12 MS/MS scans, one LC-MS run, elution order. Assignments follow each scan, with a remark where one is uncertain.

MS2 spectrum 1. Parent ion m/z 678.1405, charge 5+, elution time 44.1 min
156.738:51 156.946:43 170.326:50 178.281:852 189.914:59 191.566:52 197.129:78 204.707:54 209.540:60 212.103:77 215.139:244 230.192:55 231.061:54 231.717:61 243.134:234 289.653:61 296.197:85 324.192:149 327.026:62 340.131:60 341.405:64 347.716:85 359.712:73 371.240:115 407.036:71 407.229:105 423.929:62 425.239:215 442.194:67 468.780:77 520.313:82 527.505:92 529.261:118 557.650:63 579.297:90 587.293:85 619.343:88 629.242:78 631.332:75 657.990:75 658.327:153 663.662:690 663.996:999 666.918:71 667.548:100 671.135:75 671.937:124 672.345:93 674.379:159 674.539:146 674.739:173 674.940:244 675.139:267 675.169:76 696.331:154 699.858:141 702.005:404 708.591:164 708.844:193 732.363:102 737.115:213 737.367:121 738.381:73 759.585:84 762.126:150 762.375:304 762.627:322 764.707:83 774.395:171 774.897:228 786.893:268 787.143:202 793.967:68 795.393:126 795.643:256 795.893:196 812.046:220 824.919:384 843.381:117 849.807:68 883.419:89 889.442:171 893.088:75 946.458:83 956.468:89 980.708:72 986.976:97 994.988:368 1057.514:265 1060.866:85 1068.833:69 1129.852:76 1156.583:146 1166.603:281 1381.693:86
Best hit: ELVTLRLEDDVDPNETTGQHLKPAEFYEK (0.90)
Formula: C149H232N38O52; Bond coverage: 9 of 28
Ions assigned:
a2 215.139
b2 243.134
b3-H2O 324.192
b6-H2O(2+) 347.716
internal-TLR 371.240
b4-H2O 425.239
internal-PNET 442.194
b8-H2O(2+) 468.780
y10(2+) 631.332
y17(3+) 663.662
y17(3+)+i 663.996
p-H2O(5+) 674.539
p-NH3(5+) 674.739
p-NH3(5+)+i 674.940
p-NH3(5+)+2i 675.139
b12(2+) 699.858
y18(3+) 702.005
y13(2+) 774.395
y13(2+)+i 774.897
y14(2+) 824.919
y7 883.419
y15(2+) 889.442
y16(2+) 946.458
y17(2+) 994.988
b10-H2O 1166.603
b12-NH3 1381.693

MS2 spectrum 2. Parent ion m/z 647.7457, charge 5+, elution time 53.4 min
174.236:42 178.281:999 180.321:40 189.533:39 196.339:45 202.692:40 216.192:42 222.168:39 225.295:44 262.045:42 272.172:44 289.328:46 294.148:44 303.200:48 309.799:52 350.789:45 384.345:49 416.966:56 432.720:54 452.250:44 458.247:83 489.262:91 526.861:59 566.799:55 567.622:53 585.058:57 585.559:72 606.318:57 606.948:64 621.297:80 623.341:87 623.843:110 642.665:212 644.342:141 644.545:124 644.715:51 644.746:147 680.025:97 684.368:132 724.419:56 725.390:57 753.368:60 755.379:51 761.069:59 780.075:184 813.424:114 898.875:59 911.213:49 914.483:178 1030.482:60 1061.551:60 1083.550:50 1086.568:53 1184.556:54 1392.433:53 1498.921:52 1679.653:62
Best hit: IREVDALTGEILGDRDHVAIFPASHFVTR (0.60); alternatively another sequence or form (0.40)
Ions assigned:
y11(2+) 623.341
y11(2+)+i 623.843
p-NH3(5+) 644.342
p-NH3(5+)+i 644.545
p-NH3(5+)+2i 644.746
y18(3+) 680.025
b6 684.368
b20(3+) 725.390
y22(3+) 813.424
y8 914.483
y9 1061.551

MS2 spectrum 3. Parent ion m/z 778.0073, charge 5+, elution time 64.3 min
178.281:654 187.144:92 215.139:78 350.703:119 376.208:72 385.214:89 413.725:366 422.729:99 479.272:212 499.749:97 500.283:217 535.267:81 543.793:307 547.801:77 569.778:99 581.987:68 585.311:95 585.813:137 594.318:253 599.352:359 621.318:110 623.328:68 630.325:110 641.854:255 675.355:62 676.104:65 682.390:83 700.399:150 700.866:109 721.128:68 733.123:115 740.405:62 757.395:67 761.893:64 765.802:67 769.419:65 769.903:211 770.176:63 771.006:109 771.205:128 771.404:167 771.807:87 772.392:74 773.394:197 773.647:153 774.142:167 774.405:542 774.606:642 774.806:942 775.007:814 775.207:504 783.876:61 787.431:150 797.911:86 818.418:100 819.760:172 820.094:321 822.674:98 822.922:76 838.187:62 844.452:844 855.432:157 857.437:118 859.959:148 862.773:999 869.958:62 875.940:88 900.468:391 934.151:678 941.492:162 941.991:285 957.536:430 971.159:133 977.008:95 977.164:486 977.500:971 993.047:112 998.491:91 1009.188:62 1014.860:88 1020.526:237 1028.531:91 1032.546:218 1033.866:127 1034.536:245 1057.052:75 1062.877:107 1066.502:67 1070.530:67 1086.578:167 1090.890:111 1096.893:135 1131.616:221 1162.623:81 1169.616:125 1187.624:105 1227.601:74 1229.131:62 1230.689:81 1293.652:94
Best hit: RTEIVTSGLETIEDEDLIERENIVVTLTHNGYVK (0.90)
Formula: C168H277N45O60; Bond coverage: 15 of 33
Ions assigned:
internal-TI-CO 187.144
internal-TI 215.139
b6(2+) 350.703
b7-H2O(2+) 385.214
b8-H2O(2+) 413.725
b8(2+) 422.729
b9(2+) 479.272
b4 500.283
b10(2+) 543.793
b11-H2O(2+) 585.311
b11-H2O(2+)+i 585.813
b11(2+) 594.318
b5 599.352
b12-H2O(2+) 641.854
b6-H2O 682.390
b6 700.399
b7-H2O 769.419
p-H2O(5+) 774.405
p-NH3(5+) 774.606
p-NH3(5+)+i 774.806
p-NH3(5+)+2i 775.007
p-NH3(5+)+3i 775.207
b7 787.431
y7 818.418
y21(3+) 819.760
y21(3+)+i 820.094
b8 844.452
y22(3+) 862.773
y23(3+) 900.468
y24(3+) 934.151
b9 957.536
y25(3+) 977.164
y25(3+)+i 977.500
y17(2+) 993.047
y26(3+) 1014.860
y9 1032.546
y27(3+) 1033.866
y28(3+) 1062.877
b10 1086.578
y10 1131.616
y20-H2O(2+) 1162.623
b11-H2O 1169.616
b11 1187.624
y21(2+) 1229.131
y11 1230.689
y22(2+) 1293.652

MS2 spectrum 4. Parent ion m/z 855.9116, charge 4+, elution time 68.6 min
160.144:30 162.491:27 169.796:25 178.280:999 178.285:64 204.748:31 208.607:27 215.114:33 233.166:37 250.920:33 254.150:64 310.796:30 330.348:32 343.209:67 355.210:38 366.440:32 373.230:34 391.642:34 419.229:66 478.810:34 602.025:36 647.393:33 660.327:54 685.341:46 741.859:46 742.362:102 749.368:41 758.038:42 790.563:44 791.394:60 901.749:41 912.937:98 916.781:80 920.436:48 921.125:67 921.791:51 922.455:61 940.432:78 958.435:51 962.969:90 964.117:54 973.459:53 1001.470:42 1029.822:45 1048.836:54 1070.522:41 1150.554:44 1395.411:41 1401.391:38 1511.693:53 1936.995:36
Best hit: none found

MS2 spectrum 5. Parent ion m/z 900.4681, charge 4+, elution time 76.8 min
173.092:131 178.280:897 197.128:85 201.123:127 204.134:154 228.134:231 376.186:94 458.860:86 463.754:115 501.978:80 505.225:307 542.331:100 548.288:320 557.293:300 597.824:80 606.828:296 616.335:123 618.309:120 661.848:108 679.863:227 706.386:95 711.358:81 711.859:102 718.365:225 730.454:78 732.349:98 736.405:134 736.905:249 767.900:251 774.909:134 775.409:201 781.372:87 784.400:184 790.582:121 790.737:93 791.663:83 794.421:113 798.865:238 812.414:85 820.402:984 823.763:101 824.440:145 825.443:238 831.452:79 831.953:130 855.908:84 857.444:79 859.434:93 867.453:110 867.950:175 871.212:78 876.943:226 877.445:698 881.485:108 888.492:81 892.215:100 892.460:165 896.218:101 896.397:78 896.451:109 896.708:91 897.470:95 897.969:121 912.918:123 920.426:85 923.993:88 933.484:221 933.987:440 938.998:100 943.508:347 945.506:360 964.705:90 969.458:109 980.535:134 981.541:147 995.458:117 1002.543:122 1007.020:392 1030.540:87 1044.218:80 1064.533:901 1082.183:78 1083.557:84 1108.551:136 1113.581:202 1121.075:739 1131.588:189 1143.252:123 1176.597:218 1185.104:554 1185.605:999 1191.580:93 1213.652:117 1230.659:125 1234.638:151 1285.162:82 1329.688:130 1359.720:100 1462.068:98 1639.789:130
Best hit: TAIGKEETLSTVQLDFLLPERFDLTYIGEDGK (0.90)
Formula: C162H256N38O54; Bond coverage: 15 of 31
Ions assigned:
b2 173.092
internal-LS 201.123
y2 204.134
internal-VQ 228.134
internal-LDF 376.186
y5 505.225
b11-H2O(2+) 557.293
b12-H2O(2+) 606.828
y6 618.309
b13(2+) 679.863
b14(2+) 736.405
y7 781.372
b8-H2O 812.414
y14(2+) 820.402
y30(4+) 857.444
b16(2+) 867.453
b16(2+)+i 867.950
y15(2+) 876.943
p-NH3(4+) 896.218
b17(2+) 923.993
y16(2+) 933.484
y16(2+)+i 933.987
b9 943.508
b18(2+) 980.535
a10 1002.543
y17(2+) 1007.020
b10 1030.540
y18(2+) 1064.533
b11-H2O 1113.581
y19(2+) 1121.075
b11 1131.588
y20-NH3(2+) 1176.597
y20(2+) 1185.104
y20(2+)+i 1185.605
b12 1230.659
y21(2+) 1234.638
y22(2+) 1285.162
y14 1639.789

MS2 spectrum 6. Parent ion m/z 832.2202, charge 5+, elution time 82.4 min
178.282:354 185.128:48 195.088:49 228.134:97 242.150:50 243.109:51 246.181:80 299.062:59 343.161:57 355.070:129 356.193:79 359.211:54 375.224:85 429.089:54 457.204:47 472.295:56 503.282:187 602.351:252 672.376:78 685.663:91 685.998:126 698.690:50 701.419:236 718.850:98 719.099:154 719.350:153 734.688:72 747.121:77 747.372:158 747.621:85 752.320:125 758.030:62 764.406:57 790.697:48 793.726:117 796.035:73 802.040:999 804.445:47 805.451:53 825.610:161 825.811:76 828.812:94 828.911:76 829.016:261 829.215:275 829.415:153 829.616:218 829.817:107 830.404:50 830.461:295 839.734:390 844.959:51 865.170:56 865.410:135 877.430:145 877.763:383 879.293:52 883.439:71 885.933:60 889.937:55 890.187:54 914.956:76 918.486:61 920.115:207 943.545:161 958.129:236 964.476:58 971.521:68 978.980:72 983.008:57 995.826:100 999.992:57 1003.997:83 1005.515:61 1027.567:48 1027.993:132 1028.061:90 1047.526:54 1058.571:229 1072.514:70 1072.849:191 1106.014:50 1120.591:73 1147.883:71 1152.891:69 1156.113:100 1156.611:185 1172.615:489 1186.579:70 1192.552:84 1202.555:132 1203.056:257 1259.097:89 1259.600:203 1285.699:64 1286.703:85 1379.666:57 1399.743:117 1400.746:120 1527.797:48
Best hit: GHDELAEIVIVTHHTSEADFSDILQNLNDLEVVQEVK (0.99)
Formula: C181H286N48O64; Bond coverage: 20 of 36
Ions assigned:
internal-LA 185.128
b2 195.088
internal-NL 228.134
internal-LQ 242.150
internal-QN 243.109
y2 246.181
internal-LND 343.161
internal-LQN 356.193
y3 375.224
internal-NLND 457.204
y4 503.282
y5 602.351
b19(3+) 685.663
b19(3+)+i 685.998
y6 701.419
b20(3+) 734.688
b7 752.320
y13(2+) 764.406
b22(3+) 802.040
p-NH3(5+) 828.812
p-NH3(5+)+i 829.016
p-NH3(5+)+2i 829.215
p-NH3(5+)+3i 829.415
y7 830.461
b23(3+) 839.734
b8 865.410
b24(3+) 877.430
b24(3+)+i 877.763
b25(3+) 920.115
y8 943.545
b26(3+) 958.129
b9 964.476
b27(3+) 995.826
b19(2+) 1027.993
y9 1058.571
b31(3+) 1152.891
y10 1172.615
b22(2+) 1202.555
b22(2+)+i 1203.056
b23(2+) 1259.097
b23(2+)+i 1259.600
y11 1285.699
y11+i 1286.703
b25(2+) 1379.666
y12 1399.743
y12+i 1400.746
y13 1527.797

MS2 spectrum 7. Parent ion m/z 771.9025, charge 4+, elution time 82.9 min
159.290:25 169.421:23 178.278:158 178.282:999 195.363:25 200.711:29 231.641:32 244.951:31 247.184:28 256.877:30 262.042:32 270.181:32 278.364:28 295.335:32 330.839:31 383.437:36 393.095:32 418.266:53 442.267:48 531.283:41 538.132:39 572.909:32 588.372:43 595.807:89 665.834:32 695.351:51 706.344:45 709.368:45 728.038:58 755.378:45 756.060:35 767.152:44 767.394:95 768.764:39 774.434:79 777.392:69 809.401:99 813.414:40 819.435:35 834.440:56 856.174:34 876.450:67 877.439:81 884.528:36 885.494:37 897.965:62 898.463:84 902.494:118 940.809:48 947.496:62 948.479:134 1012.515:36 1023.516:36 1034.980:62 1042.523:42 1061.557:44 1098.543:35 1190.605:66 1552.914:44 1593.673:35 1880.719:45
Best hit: unidentified

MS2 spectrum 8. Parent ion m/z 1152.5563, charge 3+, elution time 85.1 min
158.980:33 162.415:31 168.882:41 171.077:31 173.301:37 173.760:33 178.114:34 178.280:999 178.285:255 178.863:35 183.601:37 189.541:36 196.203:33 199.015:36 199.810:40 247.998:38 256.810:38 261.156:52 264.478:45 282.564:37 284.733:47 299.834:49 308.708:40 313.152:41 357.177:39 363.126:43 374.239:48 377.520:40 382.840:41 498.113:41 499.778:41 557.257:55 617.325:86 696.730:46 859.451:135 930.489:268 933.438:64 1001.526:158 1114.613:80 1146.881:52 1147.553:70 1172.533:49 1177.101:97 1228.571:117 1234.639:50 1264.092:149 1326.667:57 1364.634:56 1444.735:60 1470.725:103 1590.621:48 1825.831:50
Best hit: IEQADPAVHLLMSEDSFEAEELAAEIDQLNK (0.90)
Formula: C149H235N37O55S; Bond coverage: 8 of 30
Ions assigned:
y2 261.156
internal-IDQ 357.177
y3 374.239
b5 557.257
y5 617.325
y7 859.451
y8 930.489
b17-H2O(2+) 933.438
y9 1001.526
y10 1114.613
p-NH3(3+) 1146.881

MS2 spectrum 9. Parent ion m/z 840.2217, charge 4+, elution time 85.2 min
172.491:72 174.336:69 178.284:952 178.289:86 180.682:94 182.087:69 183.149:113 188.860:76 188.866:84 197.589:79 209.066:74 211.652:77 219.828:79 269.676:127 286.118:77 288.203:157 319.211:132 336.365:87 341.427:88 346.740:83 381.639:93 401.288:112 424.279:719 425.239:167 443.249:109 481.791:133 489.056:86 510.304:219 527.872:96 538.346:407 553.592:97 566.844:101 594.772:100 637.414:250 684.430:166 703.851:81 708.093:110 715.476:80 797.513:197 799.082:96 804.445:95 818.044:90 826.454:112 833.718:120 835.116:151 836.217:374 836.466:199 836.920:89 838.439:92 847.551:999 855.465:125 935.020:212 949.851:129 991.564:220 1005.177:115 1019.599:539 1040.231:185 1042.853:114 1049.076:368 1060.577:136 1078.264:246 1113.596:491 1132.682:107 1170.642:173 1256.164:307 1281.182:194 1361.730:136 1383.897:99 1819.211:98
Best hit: KIELSIIGAETELDRTVIDEIGDPLVHLIR (0.90)
Formula: C149H253N39O48; Bond coverage: 13 of 29
Ions assigned:
y4(2+) 269.676
y2 288.203
y5(2+) 319.211
y3 401.288
y7(2+) 424.279
internal-DPLV 425.239
internal-IELS 443.249
y8(2+) 481.791
y9(2+) 510.304
y4 538.346
y10(2+) 566.844
y5 637.414
b6 684.430
b7 797.513
b15-NH3(2+) 826.454
y7 847.551
b17(2+) 935.020
b18(2+) 991.564
y9 1019.599
b19(2+) 1049.076
b20(2+) 1113.596
y10 1132.682
b23(2+) 1256.164
y23(2+) 1281.182

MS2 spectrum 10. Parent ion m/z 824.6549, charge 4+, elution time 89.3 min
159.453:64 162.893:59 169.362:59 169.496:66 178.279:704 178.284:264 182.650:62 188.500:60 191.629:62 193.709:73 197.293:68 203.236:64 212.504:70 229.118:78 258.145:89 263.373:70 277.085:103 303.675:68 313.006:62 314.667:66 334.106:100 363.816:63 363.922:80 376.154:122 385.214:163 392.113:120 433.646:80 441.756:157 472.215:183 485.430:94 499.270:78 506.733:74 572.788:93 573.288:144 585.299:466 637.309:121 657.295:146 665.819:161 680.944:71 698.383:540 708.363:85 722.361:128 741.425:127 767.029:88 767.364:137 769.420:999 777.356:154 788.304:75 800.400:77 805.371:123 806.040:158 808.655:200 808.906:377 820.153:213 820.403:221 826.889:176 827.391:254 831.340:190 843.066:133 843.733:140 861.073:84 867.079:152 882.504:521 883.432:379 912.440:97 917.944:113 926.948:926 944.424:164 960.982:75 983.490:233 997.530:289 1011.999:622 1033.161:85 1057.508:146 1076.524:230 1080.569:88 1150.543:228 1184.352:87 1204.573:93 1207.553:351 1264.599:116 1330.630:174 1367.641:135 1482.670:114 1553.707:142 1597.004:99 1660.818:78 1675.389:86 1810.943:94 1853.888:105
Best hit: RAEDILALDM[+15.9949]EGISLVADYFLIC[+71.0371]HGNSDK (0.90)
Ions assigned:
internal-DI 229.118
internal-GIS 258.145
internal-M[+15.9949]E 277.085
internal-M[+15.9949]EG 334.106
internal-LDM[+15.9949] 376.154
b7(2+) 385.214
internal-DM[+15.9949]E 392.113
b8(2+) 441.756
b4 472.215
b9(2+) 499.270
b10(2+) 572.788
b5 585.299
b11(2+) 637.309
y6 657.295
b12(2+) 665.819
b6 698.383
b13(2+) 722.361
a7 741.425
y20(3+) 767.029
y20(3+)+i 767.364
b7 769.420
y13(2+) 777.356
y21(3+) 805.371
p-CH4SO(4+) 808.655
p-CH4SO(4+)+i 808.906
p-H2O(4+) 820.153
p-NH3(4+) 820.403
y14(2+) 826.889
y14(2+)+i 827.391
y7 831.340
y22(3+) 843.066
b8 882.504
y15(2+) 883.432
y16-H2O(2+) 917.944
y16(2+) 926.948
y8 944.424
y17(2+) 983.490
b9 997.530
y18(2+) 1011.999
y9 1057.508
y19(2+) 1076.524
b10-CH4SO 1080.569
y10 1204.573
y21(2+) 1207.553
b12 1330.630
y11 1367.641
y12 1482.670
y13 1553.707

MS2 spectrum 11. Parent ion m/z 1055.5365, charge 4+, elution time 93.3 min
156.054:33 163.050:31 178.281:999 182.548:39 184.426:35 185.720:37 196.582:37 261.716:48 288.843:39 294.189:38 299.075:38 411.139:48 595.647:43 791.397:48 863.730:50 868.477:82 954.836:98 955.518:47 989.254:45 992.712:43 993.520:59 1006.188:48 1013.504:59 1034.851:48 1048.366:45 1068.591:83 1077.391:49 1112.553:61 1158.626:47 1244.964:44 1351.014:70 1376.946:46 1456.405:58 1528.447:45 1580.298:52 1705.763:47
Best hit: no peptide assigned

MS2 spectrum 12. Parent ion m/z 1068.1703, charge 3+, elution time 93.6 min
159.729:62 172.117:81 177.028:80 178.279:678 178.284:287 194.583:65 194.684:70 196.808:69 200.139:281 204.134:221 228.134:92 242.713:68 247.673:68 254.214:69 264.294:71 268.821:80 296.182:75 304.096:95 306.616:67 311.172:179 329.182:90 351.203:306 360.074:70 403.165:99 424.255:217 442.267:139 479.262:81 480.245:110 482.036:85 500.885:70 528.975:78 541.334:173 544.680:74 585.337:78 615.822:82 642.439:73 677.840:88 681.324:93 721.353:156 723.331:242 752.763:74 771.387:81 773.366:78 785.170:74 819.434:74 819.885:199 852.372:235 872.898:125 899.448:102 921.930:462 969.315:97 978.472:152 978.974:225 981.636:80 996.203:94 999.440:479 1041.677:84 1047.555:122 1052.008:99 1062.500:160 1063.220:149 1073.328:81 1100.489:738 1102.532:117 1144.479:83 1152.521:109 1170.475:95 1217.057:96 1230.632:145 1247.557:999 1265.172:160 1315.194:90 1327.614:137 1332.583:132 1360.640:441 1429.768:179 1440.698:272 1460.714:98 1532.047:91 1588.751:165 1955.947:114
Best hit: NITIVDDQGNEQLC[+71.0371]EVLFTFENEEFGK (0.90)
Ions assigned:
a2 200.139
y2 204.134
b2 228.134
internal-C[+71.0371]E 304.096
b3-H2O 311.172
b3 329.182
y3 351.203
internal-C[+71.0371]EV 403.165
b4-H2O 424.255
b4 442.267
y4 480.245
b5 541.334
y12-H2O(2+) 721.353
y6 723.331
b7 771.387
y7 852.372
y14-H2O(2+) 872.898
b8 899.448
y8 999.440
p-NH3(3+) 1062.500
y9 1100.489
y19(2+) 1152.521
y10 1247.557
b12 1327.614
y11 1360.640
b13 1440.698
y13 1588.751
b17 1955.947

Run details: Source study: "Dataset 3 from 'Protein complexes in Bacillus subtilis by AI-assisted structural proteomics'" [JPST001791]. This sample is of Bacillus subtilis subsp. subtilis str. 168 origin. In-cell crosslinking mass spectrometry with the cleavable crosslinker DSSO was used to map protein-protein interactions in Bacillus subtilis. For this dataset the soluble proteome of crosslinked cells was separated by protein size exclusion chromatography into pools, each digested, with crosslinked peptides enriched and fractionated by cation exchange and peptide size exclusion chromatography before LC-MS; results were used to validate AlphaFold-Multimer models. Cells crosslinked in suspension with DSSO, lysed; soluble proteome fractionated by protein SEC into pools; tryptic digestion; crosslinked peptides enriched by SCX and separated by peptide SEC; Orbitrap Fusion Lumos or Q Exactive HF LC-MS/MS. Sample details: strain: 168; material: cells, soluble proteome; treatment: in-cell crosslinking with DSSO; extract: crosslinked peptides enriched by cation exchange and size exclusion chromatography. Proteins were cut into peptides with trypsin. Acquired on Orbitrap Fusion Lumos.